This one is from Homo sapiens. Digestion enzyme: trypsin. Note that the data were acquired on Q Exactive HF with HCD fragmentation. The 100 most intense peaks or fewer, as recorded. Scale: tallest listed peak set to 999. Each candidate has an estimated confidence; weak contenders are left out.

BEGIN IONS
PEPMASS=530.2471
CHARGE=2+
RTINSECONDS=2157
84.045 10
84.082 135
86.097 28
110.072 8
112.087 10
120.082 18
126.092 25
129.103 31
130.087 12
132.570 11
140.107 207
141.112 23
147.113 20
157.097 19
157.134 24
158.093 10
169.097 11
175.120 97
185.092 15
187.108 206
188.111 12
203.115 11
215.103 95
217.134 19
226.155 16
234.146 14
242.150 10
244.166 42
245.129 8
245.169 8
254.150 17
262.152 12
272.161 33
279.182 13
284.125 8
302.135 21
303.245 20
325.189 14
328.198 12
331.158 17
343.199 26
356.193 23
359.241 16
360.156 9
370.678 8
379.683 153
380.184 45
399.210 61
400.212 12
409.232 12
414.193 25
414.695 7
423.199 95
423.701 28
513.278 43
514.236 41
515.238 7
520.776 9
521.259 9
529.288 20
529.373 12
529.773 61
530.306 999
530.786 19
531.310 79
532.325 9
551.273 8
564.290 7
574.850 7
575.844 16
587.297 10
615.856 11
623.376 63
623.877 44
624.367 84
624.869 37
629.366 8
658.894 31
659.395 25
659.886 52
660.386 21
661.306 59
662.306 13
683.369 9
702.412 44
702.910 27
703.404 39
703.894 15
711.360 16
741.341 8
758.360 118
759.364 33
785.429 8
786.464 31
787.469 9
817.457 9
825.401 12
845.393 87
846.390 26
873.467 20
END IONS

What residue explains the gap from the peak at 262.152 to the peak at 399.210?
Difference 137.058, in line with histidine (H) (residue mass 137.059).

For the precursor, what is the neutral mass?
Computed: 1058.480 Da. Method: (m/z − 1.00728) × 2.

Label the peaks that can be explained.
175.120 = y1, 262.152 = y2, 399.210 = y3, 514.236 = y4, 661.306 = y5, 331.158 = y5²⁺, 758.360 = y6, 379.683 = y6²⁺, 845.393 = y7, 423.199 = y7²⁺, 215.103 = b2, 302.135 = b3, 158.093 = y1-NH3, 370.678 = y6-H2O²⁺, 414.193 = y7-H2O²⁺, 284.125 = b3-H2O, 187.108 = a2, 157.097 = internal SP-CO, 185.092 = internal SP, 217.134 = internal PF-CO, 245.129 = internal PF, 360.156 = internal PFD, 110.072 = imm H, 112.087 = imm R-NH3, 120.082 = imm F, 188.111 = a2 iso1, 380.184 = y6²⁺ iso1, 400.212 = y3 iso1, 414.695 = y7-H2O²⁺ iso1, 423.701 = y7²⁺ iso1, 515.238 = y4 iso1, 662.306 = y5 iso1, 759.364 = y6 iso1, 846.390 = y7 iso1

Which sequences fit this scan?
1. DVSPFDHSR [99%]

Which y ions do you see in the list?
y1, y2, y3, y4, y5, y6 and y7.

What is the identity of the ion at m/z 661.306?
The peak at m/z 661.306 belongs to y5, i.e. the last 5 residues (FDHSR), charge 1+.